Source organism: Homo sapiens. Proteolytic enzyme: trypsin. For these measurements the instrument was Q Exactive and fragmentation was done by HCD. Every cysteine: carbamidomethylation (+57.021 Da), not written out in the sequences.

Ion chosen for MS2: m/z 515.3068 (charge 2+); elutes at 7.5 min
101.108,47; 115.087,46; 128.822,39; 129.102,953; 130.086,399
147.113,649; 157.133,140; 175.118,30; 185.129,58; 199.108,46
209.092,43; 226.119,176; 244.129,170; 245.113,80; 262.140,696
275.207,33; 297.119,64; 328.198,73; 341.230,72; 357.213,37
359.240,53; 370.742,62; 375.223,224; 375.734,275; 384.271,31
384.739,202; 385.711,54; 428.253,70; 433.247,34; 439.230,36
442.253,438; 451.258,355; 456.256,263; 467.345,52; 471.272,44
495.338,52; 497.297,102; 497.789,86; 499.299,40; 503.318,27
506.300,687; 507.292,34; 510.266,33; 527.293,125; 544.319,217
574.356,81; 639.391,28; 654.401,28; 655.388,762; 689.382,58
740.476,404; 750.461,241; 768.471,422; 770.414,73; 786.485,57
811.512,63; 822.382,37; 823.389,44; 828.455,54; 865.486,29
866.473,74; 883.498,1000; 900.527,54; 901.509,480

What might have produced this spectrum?
1. ALRDAKLDK (0.99)

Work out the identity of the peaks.
883.498 -> b8; 129.102 -> y1-H2O; 655.388 -> b6; 262.140 -> y2; 506.300 -> prec-H2O(2+); 147.113 -> y1; 442.253 -> b8(2+); 768.471 -> b7; 740.476 -> a7; 130.086 -> y1-NH3; 375.734 -> b7-H2O(2+); 456.256 -> b4; 750.461 -> b7-H2O; 375.223 -> y3; 384.739 -> b7(2+); 244.129 -> y2-H2O; 157.133 -> a2; 527.293 -> b5; 574.356 -> y5; 245.113 -> y2-NH3; 866.473 -> b8-NH3; 328.198 -> b6(2+); 341.230 -> b3; 428.253 -> internal DAKL; 185.129 -> b2; 689.382 -> y6; 828.455 -> y7-NH3; 101.108 -> imm(K); 471.272 -> y8-NH3(2+); 499.299 -> a5; 357.213 -> y3-H2O; 439.230 -> b4-NH3; 433.247 -> b8-H2O(2+); 510.266 -> b5-NH3; 865.486 -> b8-H2O; 503.318 -> y4